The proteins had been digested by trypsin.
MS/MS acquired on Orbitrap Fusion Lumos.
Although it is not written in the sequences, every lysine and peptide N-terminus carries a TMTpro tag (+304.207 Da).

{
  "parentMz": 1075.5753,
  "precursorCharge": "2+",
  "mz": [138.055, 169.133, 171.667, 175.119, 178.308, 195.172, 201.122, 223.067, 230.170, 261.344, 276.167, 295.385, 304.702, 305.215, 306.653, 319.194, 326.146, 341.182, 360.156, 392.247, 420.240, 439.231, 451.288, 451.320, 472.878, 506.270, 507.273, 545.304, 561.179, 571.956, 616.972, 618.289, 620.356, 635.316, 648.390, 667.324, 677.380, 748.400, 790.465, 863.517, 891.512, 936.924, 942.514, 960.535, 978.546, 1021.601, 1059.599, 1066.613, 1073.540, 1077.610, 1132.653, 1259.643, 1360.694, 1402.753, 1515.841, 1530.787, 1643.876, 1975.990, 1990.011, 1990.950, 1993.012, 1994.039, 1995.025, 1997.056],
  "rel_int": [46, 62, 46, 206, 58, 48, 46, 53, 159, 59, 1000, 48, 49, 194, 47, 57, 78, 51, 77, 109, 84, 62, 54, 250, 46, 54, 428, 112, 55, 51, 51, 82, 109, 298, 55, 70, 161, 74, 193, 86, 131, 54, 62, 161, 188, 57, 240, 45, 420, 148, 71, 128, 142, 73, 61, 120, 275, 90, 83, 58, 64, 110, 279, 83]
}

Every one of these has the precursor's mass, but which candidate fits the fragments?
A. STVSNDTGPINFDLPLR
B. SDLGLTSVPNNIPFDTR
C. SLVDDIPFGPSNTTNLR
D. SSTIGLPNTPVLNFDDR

SDLGLTSVPNNIPFDTR, labeled B.

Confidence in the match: 0.99
Assignments: y1 (175.119) | y2 (276.167) | cleaved tag (305.215) | internal PNN (326.146) | internal PFD (360.156) | b1 (392.247) | internal PNNI (439.231) | b2 (507.273) | y5-NH3 (618.289) | b3 (620.356) | y5 (635.316) | b4 (677.380) | y6 (748.400) | b5 (790.465) | a6 (863.517) | b6 (891.512) | b7-H2O (960.535) | b7 (978.546) | b8-H2O (1059.599) | y9 (1073.540) | b8 (1077.610) | y11 (1259.643) | y12 (1360.694) | b11 (1402.753) | b12 (1515.841) | y14 (1530.787) | y15 (1643.876)